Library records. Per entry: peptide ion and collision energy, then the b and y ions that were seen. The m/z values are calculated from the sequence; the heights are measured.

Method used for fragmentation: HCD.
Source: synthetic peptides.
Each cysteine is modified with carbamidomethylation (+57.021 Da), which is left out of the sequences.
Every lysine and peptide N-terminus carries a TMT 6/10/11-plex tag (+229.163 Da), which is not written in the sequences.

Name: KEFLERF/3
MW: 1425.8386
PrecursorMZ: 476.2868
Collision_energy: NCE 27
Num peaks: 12
166.086 28 y1
226.119 1 y3^2
294.218 25 b1^2
322.187 44 y2
358.739 60 b2^2
432.273 35 b3^2
451.230 2 y3
488.815 61 b4^2
553.337 100 b5^2
564.314 8 y4
711.382 12 y5
840.425 8 y6

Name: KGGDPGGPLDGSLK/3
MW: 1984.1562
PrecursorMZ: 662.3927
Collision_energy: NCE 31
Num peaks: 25
376.276 5 y1
408.753 100 b4^2
457.279 1 b5^2
479.792 4 y7^2
485.790 3 b6^2
489.360 3 y2
514.300 8 b7^2
562.827 4 b8^2
576.392 2 y3
585.340 5 y10^2
619.369 7 b9^2
633.413 18 y4
676.882 19 b10^2
705.393 2 b11^2
748.440 9 y5
748.909 3 b12^2
805.451 1 b13^2
816.498 9 b4
861.524 2 y6
958.577 3 y7
970.572 1 b6
1015.599 2 y8
1027.594 3 b7
1072.620 1 y9
1169.673 28 y10

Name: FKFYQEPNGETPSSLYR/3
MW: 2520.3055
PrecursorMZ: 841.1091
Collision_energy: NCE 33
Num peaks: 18
175.119 12 y1
441.286 12 b3^2
522.818 18 b4^2
586.847 35 b5^2
610.799 12 y11^2
651.368 100 b6^2
699.895 6 b7^2
722.383 24 y6
756.916 12 b8^2
785.427 6 b9^2
823.431 18 y7
849.948 24 b10^2
900.472 12 b11^2
1009.495 12 y9
1123.538 6 y10
1172.687 6 b5
1220.591 29 y11
1301.729 12 b6

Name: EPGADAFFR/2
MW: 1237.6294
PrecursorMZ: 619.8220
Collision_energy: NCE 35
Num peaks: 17
175.119 39 y1
322.187 5 y2
359.213 100 b1
440.719 4 y8^2
456.266 2 b2
469.256 4 y3
513.287 4 b3
540.293 87 y4
584.324 7 b4
655.320 3 y5
699.351 49 b5
726.357 2 y6
770.388 23 b6
783.378 4 y7
880.431 61 y8
917.457 14 b7
1064.525 4 b8

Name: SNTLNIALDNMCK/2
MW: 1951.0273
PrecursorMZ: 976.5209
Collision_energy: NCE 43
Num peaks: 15
317.202 25 b1
376.276 36 y1
431.245 38 b2
532.293 60 b3
536.306 33 y2
645.377 41 b4
667.347 13 y3
759.420 100 b5
781.390 31 y4
872.504 26 b6
896.417 17 y5
943.541 19 b7
1009.501 9 y6
1080.538 15 y7
1171.652 5 b9

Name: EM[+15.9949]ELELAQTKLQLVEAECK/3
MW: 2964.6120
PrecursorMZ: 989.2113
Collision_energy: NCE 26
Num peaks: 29
359.213 50 b1
376.276 100 y1
536.306 60 y2
635.291 20 b3
665.349 30 y3
736.386 70 y4
748.375 10 b4
824.455 50 b10^2
838.495 30 y10^2
865.429 80 y5
877.417 30 b5
880.997 40 b11^2
889.018 30 y11^2
945.026 50 b12^2
953.048 20 y12^2
964.497 80 y6
988.566 40 y13^2
1001.568 40 b13^2
1045.108 40 y14^2
1051.103 30 b14^2
1061.539 20 b7
1077.581 60 y7
1109.630 20 y15^2
1115.624 30 b15^2
1166.172 30 y16^2
1205.640 50 y8
1215.664 10 b17^2
1230.693 20 y17^2
1318.724 40 y9

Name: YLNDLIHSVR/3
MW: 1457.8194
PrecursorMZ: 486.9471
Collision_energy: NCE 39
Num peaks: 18
175.119 45 y1
249.643 100 y4^2
274.187 12 y2
306.185 8 y5^2
361.219 62 y3
362.727 2 y6^2
393.234 44 b1
420.240 2 y7^2
498.278 80 y4
506.318 24 b2
611.362 24 y5
620.361 18 b3
724.446 3 y6
735.387 96 b4
839.473 2 y7
848.472 18 b5
953.516 2 y8
961.556 4 b6

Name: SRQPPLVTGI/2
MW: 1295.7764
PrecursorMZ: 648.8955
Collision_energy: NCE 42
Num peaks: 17
132.102 19 y1
189.123 33 y2
290.171 15 y3
317.202 3 b1
398.237 66 b5^2
454.779 100 b6^2
473.303 33 b2
504.314 39 b7^2
554.837 13 b8^2
583.348 18 b9^2
599.376 3 y6
601.362 20 b3
696.429 18 y7
698.415 2 b4
795.467 5 b5
908.552 34 b6
1007.620 7 b7

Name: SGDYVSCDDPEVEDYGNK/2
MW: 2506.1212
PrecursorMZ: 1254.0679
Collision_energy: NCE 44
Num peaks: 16
317.202 9 b1
374.224 5 b2
376.276 13 y1
489.251 100 b3
490.319 4 y2
547.340 12 y3
652.314 27 b4
710.403 15 y4
751.382 11 b5
825.430 4 y5
838.414 4 b6
954.473 3 y6
1053.541 2 y7
1113.472 6 b8
1228.499 9 b9
1279.637 4 y9

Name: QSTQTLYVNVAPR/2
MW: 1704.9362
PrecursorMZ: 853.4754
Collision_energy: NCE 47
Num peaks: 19
175.119 69 y1
272.172 65 y2
343.209 29 y3
358.229 91 b1
442.277 17 y4
445.261 49 b2
546.308 46 b3
556.320 12 y5
655.389 9 y6
674.367 75 b4
775.415 100 b5
818.452 10 y7
888.499 56 b6
931.536 6 y8
1032.584 4 y9
1051.562 18 b7
1150.631 2 b8
1160.642 3 y10
1348.722 3 y12

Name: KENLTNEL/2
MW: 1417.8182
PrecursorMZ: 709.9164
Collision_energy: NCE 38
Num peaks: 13
132.102 4 y1
261.145 2 y2
375.187 2 y3
472.302 53 b4^2
522.826 68 b5^2
579.848 100 b6^2
587.428 10 b1
644.369 70 b7^2
716.471 9 b2
830.514 19 b3
943.598 10 b4
1044.645 6 b5
1158.688 5 b6

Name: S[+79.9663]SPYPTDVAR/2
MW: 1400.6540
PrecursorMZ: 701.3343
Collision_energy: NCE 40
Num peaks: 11
175.119 82 y1
246.156 11 y2
345.224 100 y3
397.169 18 b1
460.251 9 y4
561.299 4 y5
658.352 28 y6
744.317 16 b4
821.415 5 y7
918.468 32 y8
1005.500 15 y9

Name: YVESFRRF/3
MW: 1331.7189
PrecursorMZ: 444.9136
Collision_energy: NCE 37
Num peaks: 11
166.086 17 y1
322.187 9 y2
356.698 28 y5^2
393.234 100 b1
470.754 12 y7^2
492.302 70 b2
506.277 8 b6^2
621.345 39 b3
708.377 11 b4
855.445 5 b5
940.500 5 y7

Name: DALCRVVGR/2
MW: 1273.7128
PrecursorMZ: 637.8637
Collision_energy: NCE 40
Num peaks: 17
175.119 88 y1
232.140 10 y2
331.209 9 y3
345.197 44 b1
373.708 3 y6^2
416.234 30 b2
423.229 29 b5^2
430.277 18 y4
465.769 100 y8^2
472.763 8 b6^2
522.297 9 b7^2
529.318 44 b3
550.808 15 b8^2
689.349 20 b4
746.409 4 y6
845.450 10 b5
930.530 10 y8